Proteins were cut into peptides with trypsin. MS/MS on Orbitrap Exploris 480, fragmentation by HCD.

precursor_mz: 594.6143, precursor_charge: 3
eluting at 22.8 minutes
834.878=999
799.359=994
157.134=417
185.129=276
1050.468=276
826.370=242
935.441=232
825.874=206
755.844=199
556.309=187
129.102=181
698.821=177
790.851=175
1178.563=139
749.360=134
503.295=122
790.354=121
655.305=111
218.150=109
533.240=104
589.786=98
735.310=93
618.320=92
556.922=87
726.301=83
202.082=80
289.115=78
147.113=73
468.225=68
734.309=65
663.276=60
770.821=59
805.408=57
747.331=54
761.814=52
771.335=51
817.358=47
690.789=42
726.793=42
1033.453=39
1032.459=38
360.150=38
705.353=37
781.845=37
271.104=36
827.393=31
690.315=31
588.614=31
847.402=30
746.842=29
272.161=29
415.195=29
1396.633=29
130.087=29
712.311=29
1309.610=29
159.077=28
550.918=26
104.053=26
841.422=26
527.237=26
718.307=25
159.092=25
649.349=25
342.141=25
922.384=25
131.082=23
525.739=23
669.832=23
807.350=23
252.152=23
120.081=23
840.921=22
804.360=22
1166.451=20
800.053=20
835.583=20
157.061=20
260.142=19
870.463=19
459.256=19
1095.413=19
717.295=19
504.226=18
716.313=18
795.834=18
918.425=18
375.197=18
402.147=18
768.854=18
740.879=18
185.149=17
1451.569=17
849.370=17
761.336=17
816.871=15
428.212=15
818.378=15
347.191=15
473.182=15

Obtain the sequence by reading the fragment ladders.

Precursor m/z 594.6143, charge 3+, neutral mass 1780.821 Da.

Series: y; read from: C-terminus; start: water plus a proton (19.018):
y1 147.113: +128.095 = K
y2 218.150: +71.037 = A
y3 347.191: +129.041 = E
y4 503.295: +156.104 = R
y5 618.320: +115.025 = D
y6 749.360: +131.040 = M
y7 935.441: +186.081 = W
y8 1050.468: +115.027 = D
y9 1178.563: +128.095 = K
y10 1309.610: +131.047 = M
y11 1396.633: +87.023 = S
Last y ion to MH+: 385.20 = a gap, not read here

b series, read from the N-terminus, beginning at a proton (1.007):
b2 185.129: +184.122 = a gap that could be A + L/I
b3 272.161: +87.032 = S
b? 847.402: +575.241 = a gap, not read here

Given the precursor mass, the b ion at 272.161 and the y ion at 1396.633 break bonds that are 114.04 apart: N

From these steps alone: <184.122>SNSMKDWMDREAK.

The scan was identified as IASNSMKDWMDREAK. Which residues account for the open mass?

184.122 = IA (calculated 184.121)
Its calculated mass is 1780.824 Da, and the precursor gives 1780.821.

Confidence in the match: 99%
What each peak is:
ion	m/z
y1	147.113
y2	218.150
y3	347.191
y4	503.295
y4^2+	252.152
y5	618.320
y6	749.360
y7	935.441
y7^2+	468.225
y8	1050.468
y8^2+	525.739
y9	1178.563
y9^2+	589.786
y10	1309.610
y10^2+	655.305
y11	1396.633
y11^2+	698.821
y12^2+	755.844
y13^2+	799.359
y13^3+	533.240
y14^2+	834.878
y14^3+	556.922
b2	185.129
b3	272.161
b8	847.402
y1-H2O	129.102
y1-NH3	130.087
y8-H2O	1032.459
y11-NH3^2+	690.315
y12-H2O^2+	746.842
y12-NH3^2+	747.331
y13-H2O^2+	790.354
y13-NH3^2+	790.851
y14-H2O^2+	825.874
y14-NH3^2+	826.370
b8-H2O^2+	415.195
a2	157.134
parent-H2O^3+	588.614
int. AS-CO	131.082
int. AS	159.077
int. SN	202.082
int. MK	260.142
int. SNS-H2O	271.104
int. SNS	289.115
int. ASNS	360.150
immonium M	104.053
immonium W	159.092